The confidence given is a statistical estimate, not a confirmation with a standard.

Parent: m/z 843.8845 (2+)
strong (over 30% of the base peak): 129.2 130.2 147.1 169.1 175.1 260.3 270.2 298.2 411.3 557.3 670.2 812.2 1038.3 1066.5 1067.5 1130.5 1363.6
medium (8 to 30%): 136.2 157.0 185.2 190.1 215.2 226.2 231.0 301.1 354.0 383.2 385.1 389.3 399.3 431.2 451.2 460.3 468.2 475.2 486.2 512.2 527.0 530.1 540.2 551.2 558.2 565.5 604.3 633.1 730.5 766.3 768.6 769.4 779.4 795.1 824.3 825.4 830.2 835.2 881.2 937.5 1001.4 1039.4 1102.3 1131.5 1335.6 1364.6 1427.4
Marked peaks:
ion	m/z
y1 +K	147.1
y2 +I	260.3
y3 +E	389.3
y4 +A	460.3
y5 +P	557.3
b1 +(ac)-M(ox)	190.1
b3 +ER	475.2
b4 +E	604.3
b6 +PE	830.2
b8 +NG	1001.4
b9 +E	1130.5
y1-H2O	129.2
y5-NH3	540.2
y10-NH3	1066.5
b2-H2O	301.1
prec-H2O²⁺	835.2
y5 isotope	558.2
y10-NH3 isotope	1067.5
b9 isotope	1131.5
Proposed sequence: (ac)-M(ox)EREPENGEPAEIK
Estimated confidence: 99%
Alternative assignments: -
PTMs: acetylation on the N-terminus and oxidation on M1 | Molecular formula: C69H111N19O28S | Calculated monoisotopic mass: 1685.7567 Da | Precursor mass error: -1.3 ppm | Bonds covered: 10 of 13 | Observed mass: 1685.754 Da

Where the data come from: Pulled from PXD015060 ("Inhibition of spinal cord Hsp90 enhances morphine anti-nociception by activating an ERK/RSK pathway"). Species sampled: Mus musculus. Sample conditions: material: spinal cord lysate; extract: SDS-PAGE gel slice, in-gel trypsin digest. The data come from Orbitrap Fusion Lumos. Fragments were measured at unit resolution, so match them within 0.5 m/z.